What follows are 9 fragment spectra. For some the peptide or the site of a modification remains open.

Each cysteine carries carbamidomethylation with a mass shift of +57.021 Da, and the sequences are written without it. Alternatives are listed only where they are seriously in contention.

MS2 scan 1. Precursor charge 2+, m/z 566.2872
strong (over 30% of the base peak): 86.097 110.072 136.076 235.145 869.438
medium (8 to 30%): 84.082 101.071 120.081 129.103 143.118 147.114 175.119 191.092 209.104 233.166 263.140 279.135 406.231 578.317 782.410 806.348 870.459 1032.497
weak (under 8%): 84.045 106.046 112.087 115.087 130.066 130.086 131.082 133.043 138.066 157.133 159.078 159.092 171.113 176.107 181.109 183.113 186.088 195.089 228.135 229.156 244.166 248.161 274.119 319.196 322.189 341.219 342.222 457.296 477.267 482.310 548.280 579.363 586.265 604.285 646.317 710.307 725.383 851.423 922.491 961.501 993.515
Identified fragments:
147.114 → y1 +K
248.161 → y2 +T
319.196 → y3 +A
406.231 → y4 +S
477.267 → y5 +A
578.317 → y6 +T
725.383 → y7 +F
782.410 → y8 +G
869.438 → y9 +S
1032.497 → y10 +Y
263.140 → b2 +VY
129.103 → y1-H2O
130.086 → y1-NH3
851.423 → y9-H2O
235.145 → a2
131.082 → internal AS-CO
159.078 → internal AS
84.082 → immonium K-NH3
120.081 → immonium F
136.076 → immonium Y
Shortlist:
- VYSGFTASATK 0.99

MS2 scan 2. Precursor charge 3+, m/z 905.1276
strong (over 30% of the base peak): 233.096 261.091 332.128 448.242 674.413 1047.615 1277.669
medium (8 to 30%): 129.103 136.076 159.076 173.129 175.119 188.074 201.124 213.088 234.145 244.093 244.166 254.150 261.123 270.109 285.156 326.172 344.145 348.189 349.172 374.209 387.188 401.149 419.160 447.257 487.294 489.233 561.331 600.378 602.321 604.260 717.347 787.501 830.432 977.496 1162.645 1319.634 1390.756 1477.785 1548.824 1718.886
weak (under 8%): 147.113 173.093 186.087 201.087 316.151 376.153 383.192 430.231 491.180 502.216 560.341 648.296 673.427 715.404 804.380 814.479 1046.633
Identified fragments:
175.119 → y1 +R
602.321 → y5
1718.886 → y15
326.172 → b3 +IDP
977.496 → b10-H2O
201.124 → a2
Shortlist:
- IDPDLLAAADPLVVNEHEAQQLADR 0.60

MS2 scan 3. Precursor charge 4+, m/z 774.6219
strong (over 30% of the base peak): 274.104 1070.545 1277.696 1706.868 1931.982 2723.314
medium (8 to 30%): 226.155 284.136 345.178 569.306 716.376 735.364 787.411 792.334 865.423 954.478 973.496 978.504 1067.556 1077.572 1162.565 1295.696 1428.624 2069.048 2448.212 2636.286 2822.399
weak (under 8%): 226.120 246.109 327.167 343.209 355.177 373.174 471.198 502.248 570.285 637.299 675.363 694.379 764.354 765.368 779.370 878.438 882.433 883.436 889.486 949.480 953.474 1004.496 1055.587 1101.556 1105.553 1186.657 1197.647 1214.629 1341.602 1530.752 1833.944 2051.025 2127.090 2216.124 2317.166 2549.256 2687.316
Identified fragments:
569.306 → y5
716.376 → y6 +F
787.411 → y7 +A
973.496 → y8 +W
1070.545 → y9 +P
1295.696 → y11 +PK
1706.868 → y16
1931.982 → y18 +PQ
2069.048 → y19 +H
2216.124 → y20 +F
2317.166 → y21 +T
2448.212 → y22 +M
2549.256 → y23 +T
2636.286 → y24 +S
2723.314 → y25 +S
2822.399 → y26 +V
274.104 → b3 +SDA
373.174 → b4 +V
1277.696 → y11-H2O
2051.025 → y19-H2O
246.109 → a3
345.178 → a4
226.120 → internal PQ
226.155 → internal PK
355.177 → internal PWA
502.248 → internal PWAF
Shortlist:
- SDAVSSTMTFHPQPAGGEPKPWAFPAPER 0.99

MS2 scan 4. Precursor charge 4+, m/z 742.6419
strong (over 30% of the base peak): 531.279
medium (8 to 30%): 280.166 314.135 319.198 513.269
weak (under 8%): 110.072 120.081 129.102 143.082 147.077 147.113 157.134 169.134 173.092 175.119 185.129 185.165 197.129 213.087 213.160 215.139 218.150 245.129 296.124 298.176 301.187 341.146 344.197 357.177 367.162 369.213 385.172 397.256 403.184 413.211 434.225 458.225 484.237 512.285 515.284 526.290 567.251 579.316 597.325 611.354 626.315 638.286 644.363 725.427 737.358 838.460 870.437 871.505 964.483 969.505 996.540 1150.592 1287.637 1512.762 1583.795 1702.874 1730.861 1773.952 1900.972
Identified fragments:
147.113 → y1 +K
397.256 → y3 +HL
512.285 → y4 +D
611.354 → y5 +V
280.166 → y7^3 +NL
996.540 → y9 +GT
173.092 → b2 +AT
567.251 → b6
638.286 → b7 +A
737.358 → b8 +V
1150.592 → b13
1287.637 → b14 +H
1512.762 → b17 +PGA
1583.795 → b18 +A
1730.861 → b19 +F
1900.972 → b21 +LG
129.102 → y1-H2O
341.146 → b4-H2O
531.279 → b12-H2O^2
1702.874 → a19
143.082 → internal AA
185.165 → internal LV-CO
213.160 → internal LV
110.072 → immonium H
120.081 → immonium F
Shortlist:
- ATDAAHAVATVAAHPGAAFLGAGTNLVDHLK 0.99

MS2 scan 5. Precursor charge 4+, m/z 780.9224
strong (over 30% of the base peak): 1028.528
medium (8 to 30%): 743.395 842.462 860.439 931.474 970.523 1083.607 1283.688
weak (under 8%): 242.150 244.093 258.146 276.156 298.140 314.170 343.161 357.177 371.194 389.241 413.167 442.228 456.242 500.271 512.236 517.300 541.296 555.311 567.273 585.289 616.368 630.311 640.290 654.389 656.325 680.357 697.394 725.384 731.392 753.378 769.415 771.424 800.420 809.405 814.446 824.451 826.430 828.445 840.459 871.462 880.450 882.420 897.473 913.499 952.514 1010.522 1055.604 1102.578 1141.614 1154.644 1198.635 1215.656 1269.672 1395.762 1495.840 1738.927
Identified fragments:
276.156 → y2 +EK
389.241 → y3 +L
517.300 → y4 +Q
616.368 → y5 +V
731.392 → y6 +D
860.439 → y7 +E
931.474 → y8 +A
1028.528 → y9 +P
1141.614 → y10 +I
1198.635 → y11 +G
1269.672 → y12 +A
630.311 → b6
743.395 → b7 +I
842.462 → b8 +V
913.499 → b9 +A
970.523 → b10 +G
1083.607 → b11 +L
1154.644 → b12 +A
1283.688 → b13 +E
1495.840 → b15 +IV
1738.927 → b17 +NE
258.146 → y2-H2O
500.271 → y4-NH3
1010.522 → y9-H2O
725.384 → b7-H2O
824.451 → b8-H2O
952.514 → b10-H2O
242.150 → internal QL
244.093 → internal NE
298.140 → internal PAE
314.170 → internal LAE
343.161 → internal VNE
357.177 → internal NEI
371.194 → internal QLE
413.167 → internal PAED
512.236 → internal PAEDV
Shortlist:
- AATKEEIVAGLAEIVNEIAGIPAEDVQLEK 0.99

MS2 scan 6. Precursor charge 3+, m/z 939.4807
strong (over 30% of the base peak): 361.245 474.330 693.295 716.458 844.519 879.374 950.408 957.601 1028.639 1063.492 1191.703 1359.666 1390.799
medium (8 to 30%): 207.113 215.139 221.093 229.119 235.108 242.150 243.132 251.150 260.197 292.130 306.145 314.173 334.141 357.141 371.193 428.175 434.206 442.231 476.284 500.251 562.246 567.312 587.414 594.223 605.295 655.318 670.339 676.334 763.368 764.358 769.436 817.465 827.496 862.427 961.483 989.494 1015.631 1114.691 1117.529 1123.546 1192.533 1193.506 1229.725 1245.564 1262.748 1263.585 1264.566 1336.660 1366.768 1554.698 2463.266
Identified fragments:
260.197 → y2 +IK
361.245 → y3 +T
474.330 → y4 +L
587.414 → y5 +L
716.458 → y6 +E
844.519 → y7 +Q
957.601 → y8 +L
1028.639 → y9 +A
1191.703 → y10 +Y
1262.748 → y11 +A
1390.799 → y13 +GA
334.141 → b3 +FGE
594.223 → b5 +ME
693.295 → b6 +V
879.374 → b7 +W
950.408 → b8 +A
1063.492 → b9 +L
1192.533 → b10 +E
1263.585 → b11 +A
1554.698 → b14 +YGA
827.496 → y7-NH3
1245.564 → b11-H2O
306.145 → a3
207.113 → internal AY-CO
215.139 → internal LT
221.093 → internal YG
229.119 → internal EV
235.108 → internal AY
242.150 → internal LQ
292.130 → internal AYG
314.173 → internal ALE
371.193 → internal LQE
442.231 → internal ALQE
500.251 → internal WALE
Shortlist:
- FGEMEVWALEAYGAAYALQELLTIK 0.99

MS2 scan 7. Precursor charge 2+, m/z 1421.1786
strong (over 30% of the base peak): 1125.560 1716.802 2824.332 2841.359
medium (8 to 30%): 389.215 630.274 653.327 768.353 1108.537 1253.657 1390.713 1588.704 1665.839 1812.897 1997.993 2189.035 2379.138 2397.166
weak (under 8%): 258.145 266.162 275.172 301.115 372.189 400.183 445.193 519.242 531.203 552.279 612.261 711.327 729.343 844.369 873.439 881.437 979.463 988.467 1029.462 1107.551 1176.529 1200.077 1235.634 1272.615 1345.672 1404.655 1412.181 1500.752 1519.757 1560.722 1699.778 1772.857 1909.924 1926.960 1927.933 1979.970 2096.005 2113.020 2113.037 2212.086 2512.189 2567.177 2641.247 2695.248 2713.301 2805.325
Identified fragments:
275.172 → y2 +QK
389.215 → y3 +N
552.279 → y4 +Y
653.327 → y5 +T
768.353 → y6 +D
881.437 → y7 +L
1125.560 → y9 +PF
1253.657 → y10 +K
1390.713 → y11 +H
1665.839 → y13 +FQ
1812.897 → y14 +F
1926.960 → y15 +N
1997.993 → y16 +A
2113.020 → y17 +D
2212.086 → y18 +V
2397.166 → y20 +GQ
2512.189 → y21 +D
2641.247 → y22 +E
445.193 → b4
630.274 → b6 +GQ
729.343 → b7 +V
844.369 → b8 +D
1176.529 → b11 +ANF
1588.704 → b14 +FQH
1716.802 → b15 +K
2189.035 → b19
2567.177 → b22 +TYN
2695.248 → b23 +Q
258.145 → y2-NH3
372.189 → y3-NH3
1107.551 → y9-H2O
1108.537 → y9-NH3
1235.634 → y10-H2O
1500.752 → y12-H2O
1909.924 → y15-NH3
1979.970 → y16-H2O
2096.005 → y17-NH3
2379.138 → y20-H2O
612.261 → b6-H2O
711.327 → b7-H2O
1699.778 → b15-NH3
1412.181 → p-H2O^2
2841.359 → p
266.162 → internal HK
301.115 → internal DGQ
400.183 → internal DGQV
Shortlist:
- VTEDGQVDANFFQHKPFLDTYNQK 0.99

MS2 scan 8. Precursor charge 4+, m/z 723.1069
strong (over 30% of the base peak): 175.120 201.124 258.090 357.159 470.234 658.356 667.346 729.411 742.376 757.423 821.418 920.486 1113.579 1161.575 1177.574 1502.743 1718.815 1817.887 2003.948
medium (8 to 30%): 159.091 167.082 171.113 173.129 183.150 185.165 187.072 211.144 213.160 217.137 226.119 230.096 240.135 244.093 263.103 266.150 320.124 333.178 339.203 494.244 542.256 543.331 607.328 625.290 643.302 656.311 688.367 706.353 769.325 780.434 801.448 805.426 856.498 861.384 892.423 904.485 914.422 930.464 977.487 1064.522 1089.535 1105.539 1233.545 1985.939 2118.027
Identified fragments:
333.178 → y3 +GEK
470.234 → y4 +H
656.311 → y5 +W
1502.743 → y12
1718.815 → y14 +TD
1817.887 → y15 +V
2003.948 → y17 +GE
706.353 → y18^3 +I
1985.939 → y17-H2O
159.091 → immonium W
Shortlist:
- WDVTATVIGEVTDGDRLEIYWHGEK 0.90

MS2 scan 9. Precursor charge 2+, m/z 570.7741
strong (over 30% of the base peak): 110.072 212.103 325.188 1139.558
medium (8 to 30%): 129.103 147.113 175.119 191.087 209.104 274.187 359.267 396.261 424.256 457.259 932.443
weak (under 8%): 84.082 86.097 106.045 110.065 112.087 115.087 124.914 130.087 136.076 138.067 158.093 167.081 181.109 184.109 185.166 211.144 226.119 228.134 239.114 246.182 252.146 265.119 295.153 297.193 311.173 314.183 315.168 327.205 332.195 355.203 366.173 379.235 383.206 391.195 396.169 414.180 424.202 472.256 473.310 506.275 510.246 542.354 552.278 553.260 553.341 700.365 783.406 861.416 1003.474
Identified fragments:
175.119 → y1 +R
391.195 → y3 +SE
861.416 → y8
932.443 → y9 +A
1003.474 → y10 +A
209.104 → b2 +HA
158.093 → y1-NH3
181.109 → a2
252.146 → a3
86.097 → immonium L/I
110.072 → immonium H
112.087 → immonium R-NH3
Shortlist:
- HAAGNLADSER 0.99

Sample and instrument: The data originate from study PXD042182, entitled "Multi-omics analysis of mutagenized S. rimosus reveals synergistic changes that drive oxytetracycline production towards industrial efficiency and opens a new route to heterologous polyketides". Source organism: Streptomyces rimosus subsp. rimosus. Multi-omics comparison of wild-type Streptomyces rimosus with a classical-mutagenesis oxytetracycline hyperproducer, and a derivative in which the oxytetracycline cluster was deleted, grown in mannitol minimal medium. Label-free proteomes were taken during the oxytetracycline production phase (24 h) in biological triplicates. The runs here are MaxQuant peak-list partitions that each contain spectra from all samples. Digestion was done with trypsin. Note that the instrument was Q Exactive HF. Charge deconvolution was applied to those fragments whose charge was readable.